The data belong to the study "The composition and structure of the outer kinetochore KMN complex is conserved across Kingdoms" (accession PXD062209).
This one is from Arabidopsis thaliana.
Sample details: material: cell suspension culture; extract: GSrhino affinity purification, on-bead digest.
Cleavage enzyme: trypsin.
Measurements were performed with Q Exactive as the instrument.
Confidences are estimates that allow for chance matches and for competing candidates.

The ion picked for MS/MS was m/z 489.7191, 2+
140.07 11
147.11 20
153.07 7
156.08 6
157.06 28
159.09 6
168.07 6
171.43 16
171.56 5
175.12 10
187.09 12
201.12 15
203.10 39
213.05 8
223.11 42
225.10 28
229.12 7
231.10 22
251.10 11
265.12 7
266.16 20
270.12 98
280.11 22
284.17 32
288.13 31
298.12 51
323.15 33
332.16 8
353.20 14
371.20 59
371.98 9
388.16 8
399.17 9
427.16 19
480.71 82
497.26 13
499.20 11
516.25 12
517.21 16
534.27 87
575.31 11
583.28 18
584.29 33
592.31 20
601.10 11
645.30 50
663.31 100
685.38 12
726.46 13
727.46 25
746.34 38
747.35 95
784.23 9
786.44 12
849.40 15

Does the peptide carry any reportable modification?
The answer is no.

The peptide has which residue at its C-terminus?
It is lysine (K).

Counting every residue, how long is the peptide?
It has 7 residues.

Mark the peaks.
- y1 +K, 147.11
- y2 +H, 284.17
- y3 +S, 371.20
- y4 +Y, 534.27
- y5 +E, 663.31
- y5^2, 332.16
- y6 +W, 849.40
- y2-H2O, 266.16
- y3-H2O, 353.20
- y4-H2O, 516.25
- y5-H2O, 645.30
- y5-H2O^2, 323.15
- b2-H2O, 298.12
- b3-H2O, 427.16
- a2, 288.13
- precursor-H2O^2, 480.71
- int(YS-CO), 223.11
- int(SH), 225.10
- int(YS), 251.10
- int(YSH), 388.16
- int(EYSH), 517.21
- imm W, 159.09

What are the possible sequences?
EWEYSHK (0.99)

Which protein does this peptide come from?
Splicing factor Cactin (CTN, F4I2J8), residues 685 to 691; the same sequence is also encoded elsewhere (other genes: 2).

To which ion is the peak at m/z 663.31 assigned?
m/z 663.31, ion y5, the last 5 residues (EYSHK), charge 1+.

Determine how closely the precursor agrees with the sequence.
Theoretical m/z = 489.7194, thus error = -0.7 ppm.